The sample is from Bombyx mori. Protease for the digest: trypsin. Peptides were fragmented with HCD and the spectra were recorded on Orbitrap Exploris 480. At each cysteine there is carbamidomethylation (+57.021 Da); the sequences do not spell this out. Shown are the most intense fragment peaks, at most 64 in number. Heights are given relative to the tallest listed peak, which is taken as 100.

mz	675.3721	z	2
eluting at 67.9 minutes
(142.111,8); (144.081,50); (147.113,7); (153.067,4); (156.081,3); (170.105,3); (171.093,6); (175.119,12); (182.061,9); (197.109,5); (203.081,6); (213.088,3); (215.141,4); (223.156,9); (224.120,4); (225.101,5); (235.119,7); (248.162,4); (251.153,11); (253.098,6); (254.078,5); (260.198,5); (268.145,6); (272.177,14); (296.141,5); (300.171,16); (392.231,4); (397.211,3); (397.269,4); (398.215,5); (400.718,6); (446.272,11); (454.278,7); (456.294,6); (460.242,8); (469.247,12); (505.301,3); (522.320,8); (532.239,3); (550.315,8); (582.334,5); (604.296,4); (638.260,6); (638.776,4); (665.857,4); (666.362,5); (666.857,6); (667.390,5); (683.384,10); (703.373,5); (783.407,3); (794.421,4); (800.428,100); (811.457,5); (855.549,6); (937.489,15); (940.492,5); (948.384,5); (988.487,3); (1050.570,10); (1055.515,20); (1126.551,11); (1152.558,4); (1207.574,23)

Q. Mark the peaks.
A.
800.43: y8
300.17: b2
937.49: y9
272.18: a2
469.25: y9(2+)
175.12: y1
251.15: internal LH
446.27: y4
1050.57: y10
223.16: internal LH-CO
460.24: y9-H2O(2+)
522.32: a4
550.32: b4
235.12: internal HP
666.86: precursor-NH3(2+)
400.72: y8(2+)
703.37: y7
582.33: y11(2+)
666.36: precursor-H2O(2+)
783.41: y8-NH3

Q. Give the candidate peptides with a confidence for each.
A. WLLHPAADAVTR (99%)

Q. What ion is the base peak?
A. m/z: 800.428 | Ion: y8 | Description: the last 8 residues (PAADAVTR), charge 1+